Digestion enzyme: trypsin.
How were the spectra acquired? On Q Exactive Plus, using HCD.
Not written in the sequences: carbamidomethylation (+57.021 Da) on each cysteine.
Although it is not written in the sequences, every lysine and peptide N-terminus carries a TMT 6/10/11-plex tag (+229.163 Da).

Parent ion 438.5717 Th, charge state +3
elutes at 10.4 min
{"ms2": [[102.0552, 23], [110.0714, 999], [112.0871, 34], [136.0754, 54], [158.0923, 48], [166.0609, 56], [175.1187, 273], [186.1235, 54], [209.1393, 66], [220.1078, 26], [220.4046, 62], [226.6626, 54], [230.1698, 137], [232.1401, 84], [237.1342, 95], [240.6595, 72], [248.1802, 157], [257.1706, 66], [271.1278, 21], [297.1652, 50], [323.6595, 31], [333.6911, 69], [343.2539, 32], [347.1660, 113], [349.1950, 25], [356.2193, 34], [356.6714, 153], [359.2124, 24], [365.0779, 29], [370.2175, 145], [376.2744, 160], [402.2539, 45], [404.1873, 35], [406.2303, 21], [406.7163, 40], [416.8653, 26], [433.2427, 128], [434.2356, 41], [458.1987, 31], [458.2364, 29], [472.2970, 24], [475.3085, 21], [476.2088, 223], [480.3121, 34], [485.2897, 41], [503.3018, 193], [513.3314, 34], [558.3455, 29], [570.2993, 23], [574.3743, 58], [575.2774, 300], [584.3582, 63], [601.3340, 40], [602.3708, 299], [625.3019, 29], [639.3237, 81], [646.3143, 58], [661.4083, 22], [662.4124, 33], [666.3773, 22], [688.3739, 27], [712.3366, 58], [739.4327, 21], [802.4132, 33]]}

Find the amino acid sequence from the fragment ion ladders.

The precursor, m/z 438.5717 with charge state 3+, has neutral mass 1312.693 Da.

y ladder from the C-terminus, baseline water + proton = 19.018:
y1 175.1187: +156.1009 = R
y3 347.1660: +172.0473 = a gap that could be D + G
y4 476.2088: +129.0428 = E
y5 575.2774: +99.0686 = V
y6 712.3366: +137.0592 = H
Gap between the last y ion and the whole peptide (MH+): 601.36 = a gap (residues unknown)

Take a proton (1.007) as the start and read the b series from the N-terminus:
b2 402.2539: +401.2466 = a gap that could be A + T, after taking off the terminal +229.16
b3 503.3018: +101.0479 = T
b4 602.3708: +99.0690 = V
b5 739.4327: +137.0619 = H

Combined: [gap 401.2466]TVHVE[gap 172.0473]R. These steps give only the mass of each gap.

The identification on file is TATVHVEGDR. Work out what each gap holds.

- (+229.16)-TA: calculated 401.248, observed 401.2466
- GD: calculated 172.048, observed 172.0473
Peptide mass: 1312.694 Da (calculated).

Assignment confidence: confident
Peak labels:
102.0552,imm. E
110.0714,imm. H
112.0871,imm. R-NH3
158.0923,y1-NH3+
175.1187,y1+
209.1393,int(VH-CO)
230.1698,cleaved tag
237.1342,int(VH)
347.1660,y3+
356.6714,y6++
370.2175,b5++
402.2539,b2+
458.1987,y4-H2O+
475.3085,a3+
476.2088,y4+
485.2897,b3-H2O+
503.3018,b3+
570.2993,b9++
574.3743,a4+
575.2774,y5+
584.3582,b4-H2O+
602.3708,b4+
712.3366,y6+
739.4327,b5+